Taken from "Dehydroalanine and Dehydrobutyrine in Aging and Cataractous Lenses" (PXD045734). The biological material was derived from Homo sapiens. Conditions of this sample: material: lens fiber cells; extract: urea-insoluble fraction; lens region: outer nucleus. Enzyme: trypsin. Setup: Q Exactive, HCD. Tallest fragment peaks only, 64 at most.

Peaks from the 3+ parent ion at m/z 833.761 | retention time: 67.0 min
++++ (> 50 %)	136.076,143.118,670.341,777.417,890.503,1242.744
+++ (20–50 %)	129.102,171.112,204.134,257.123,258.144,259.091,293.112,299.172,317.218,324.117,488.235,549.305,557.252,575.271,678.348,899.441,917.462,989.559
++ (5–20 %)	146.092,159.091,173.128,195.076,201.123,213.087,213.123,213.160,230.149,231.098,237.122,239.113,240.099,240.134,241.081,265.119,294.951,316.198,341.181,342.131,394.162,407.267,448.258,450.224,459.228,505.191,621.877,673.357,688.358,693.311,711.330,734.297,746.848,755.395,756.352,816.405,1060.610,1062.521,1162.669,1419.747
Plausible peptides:
1. [+57.0215]-ISTESIQTYEETAVIVETMIGK (85%)
2. other (15%)
Modifications: carbamidomethylation on the N-terminus | Molecular formula: C108H179N25O40S | Backbone bonds with an ion: 17 of 21 | Protein match: Filensin (BFSP1, Q12934) | Residues: 631-652 | Taxon: Homo sapiens | Observed mass: 2498.261 Da
Marked peaks: 143.118 -> a1; 136.076 -> imm(Y); 890.503 -> y8; 777.417 -> y7; 670.341 -> b6-H2O; 204.134 -> y2; 258.144 -> b2; 557.252 -> b5-H2O; 989.559 -> y9; 899.441 -> b8-H2O; 678.348 -> y6; 488.235 -> b4; 317.218 -> y3; 549.305 -> y5; 917.462 -> b8; 171.112 -> b1; 259.091 -> internal EE; 293.112 -> internal YE; 575.271 -> b5; 129.102 -> y1-H2O; 1060.610 -> y10; 173.128 -> internal SI-CO; 688.358 -> b6; 213.087 -> internal TE-H2O; 237.122 -> internal TY-CO; 230.149 -> a2; 816.405 -> b7; 265.119 -> internal TY; 231.098 -> internal TE; 448.258 -> y4; 213.160 -> internal VI; 240.134 -> b2-H2O; 1062.521 -> b9-H2O; 241.081 -> internal EE-H2O; 201.123 -> internal SI; 1419.747 -> y13; 341.181 -> b3-H2O; 394.162 -> internal TYE